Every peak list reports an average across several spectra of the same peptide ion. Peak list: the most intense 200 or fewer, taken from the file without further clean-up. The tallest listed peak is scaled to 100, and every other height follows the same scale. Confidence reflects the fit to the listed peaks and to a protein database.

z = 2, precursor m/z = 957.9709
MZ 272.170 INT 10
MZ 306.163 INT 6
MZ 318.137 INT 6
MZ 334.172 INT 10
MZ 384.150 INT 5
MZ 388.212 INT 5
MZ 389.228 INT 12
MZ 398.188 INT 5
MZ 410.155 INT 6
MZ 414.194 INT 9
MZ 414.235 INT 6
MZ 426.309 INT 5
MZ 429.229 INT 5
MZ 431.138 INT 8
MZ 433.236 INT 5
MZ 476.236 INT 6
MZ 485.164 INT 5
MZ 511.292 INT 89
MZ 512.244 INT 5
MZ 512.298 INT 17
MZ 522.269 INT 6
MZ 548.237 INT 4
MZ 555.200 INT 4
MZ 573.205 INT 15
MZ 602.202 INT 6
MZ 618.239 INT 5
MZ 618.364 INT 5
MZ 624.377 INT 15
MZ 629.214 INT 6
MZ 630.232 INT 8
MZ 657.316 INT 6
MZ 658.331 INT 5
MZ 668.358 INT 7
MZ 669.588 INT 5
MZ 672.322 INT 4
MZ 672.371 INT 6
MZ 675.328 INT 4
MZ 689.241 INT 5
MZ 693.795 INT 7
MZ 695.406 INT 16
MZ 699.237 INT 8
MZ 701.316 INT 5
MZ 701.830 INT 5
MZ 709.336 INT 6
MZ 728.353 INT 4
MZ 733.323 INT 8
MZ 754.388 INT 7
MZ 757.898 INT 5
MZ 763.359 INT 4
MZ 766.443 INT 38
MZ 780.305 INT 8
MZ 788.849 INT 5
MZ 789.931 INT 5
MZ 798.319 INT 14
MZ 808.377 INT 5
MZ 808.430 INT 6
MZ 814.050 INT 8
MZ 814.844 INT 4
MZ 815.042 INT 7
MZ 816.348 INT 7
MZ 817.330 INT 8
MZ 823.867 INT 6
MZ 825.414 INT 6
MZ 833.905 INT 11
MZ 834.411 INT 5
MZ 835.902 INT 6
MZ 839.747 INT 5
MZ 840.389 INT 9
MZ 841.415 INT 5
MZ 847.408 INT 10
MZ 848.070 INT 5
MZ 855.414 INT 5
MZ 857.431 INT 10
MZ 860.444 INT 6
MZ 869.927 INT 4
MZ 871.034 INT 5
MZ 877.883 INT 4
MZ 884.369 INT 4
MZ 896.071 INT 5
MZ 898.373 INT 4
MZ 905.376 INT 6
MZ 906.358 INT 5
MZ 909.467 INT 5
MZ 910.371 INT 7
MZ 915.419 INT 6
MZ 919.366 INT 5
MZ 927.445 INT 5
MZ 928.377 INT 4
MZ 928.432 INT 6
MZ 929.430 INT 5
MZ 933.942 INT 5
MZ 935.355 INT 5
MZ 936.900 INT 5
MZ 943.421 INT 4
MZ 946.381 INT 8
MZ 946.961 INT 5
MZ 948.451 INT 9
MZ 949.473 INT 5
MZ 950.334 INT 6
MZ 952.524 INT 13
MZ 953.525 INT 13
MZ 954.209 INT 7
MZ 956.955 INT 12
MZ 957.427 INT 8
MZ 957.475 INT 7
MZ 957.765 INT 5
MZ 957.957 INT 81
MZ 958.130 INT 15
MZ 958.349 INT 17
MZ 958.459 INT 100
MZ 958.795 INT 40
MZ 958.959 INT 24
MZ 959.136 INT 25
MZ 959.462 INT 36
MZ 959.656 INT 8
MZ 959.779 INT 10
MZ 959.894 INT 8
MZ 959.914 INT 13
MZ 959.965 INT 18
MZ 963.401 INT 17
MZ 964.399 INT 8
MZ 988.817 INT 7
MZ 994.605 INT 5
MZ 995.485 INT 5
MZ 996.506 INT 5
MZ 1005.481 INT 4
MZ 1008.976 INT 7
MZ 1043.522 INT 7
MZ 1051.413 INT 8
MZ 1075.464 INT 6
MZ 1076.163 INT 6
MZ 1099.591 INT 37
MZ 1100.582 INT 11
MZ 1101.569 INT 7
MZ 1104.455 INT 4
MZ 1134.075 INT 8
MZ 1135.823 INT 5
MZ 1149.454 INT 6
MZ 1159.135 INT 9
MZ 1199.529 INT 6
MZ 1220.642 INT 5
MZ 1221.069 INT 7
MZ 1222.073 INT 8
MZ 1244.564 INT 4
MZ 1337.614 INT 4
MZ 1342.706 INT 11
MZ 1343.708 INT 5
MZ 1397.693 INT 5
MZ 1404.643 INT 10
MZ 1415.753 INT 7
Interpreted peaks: 272.17 -> y2 | 414.24 -> y4 | 511.29 -> y5 | 624.38 -> y6 | 695.41 -> y7 | 766.44 -> y8 | 952.52 -> y9 | 1099.59 -> y10 | 1342.71 -> y13 | 431.14 -> b4 | 573.21 -> b6 | 630.23 -> b7 | 816.35 -> b9 | 963.40 -> b10 | 1149.45 -> b11 | 1404.64 -> b14 | 555.20 -> b6-H2O | 699.24 -> b8-H2O | 798.32 -> b9-H2O | 949.47 -> precursor-NH3(2+) | 957.96 -> precursor(2+) | 334.17 -> int SVF | 512.30 -> y5 iso1 | 953.53 -> y9 iso1 | 958.46 -> precursor(2+) iso1 | 958.96 -> precursor(2+) iso2 | 959.46 -> precursor(2+) iso3 | 964.40 -> b10 iso1 | 1100.58 -> y10 iso1 | 1101.57 -> y10 iso2 | 1343.71 -> y13 iso1
Suggested sequence: EEGDAAGSVFWAALPAAPR
Confidence in the match: 0.99
Other possibilities: none
Modifications: none
Chemical formula: C86H127N23O27
Bond coverage: 11 of 18
Stretches of unproven order: E1-D4, S8-V9, P18-R19

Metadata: In terms of species, the sample is from Zea mays. Fragmentation mode: CID.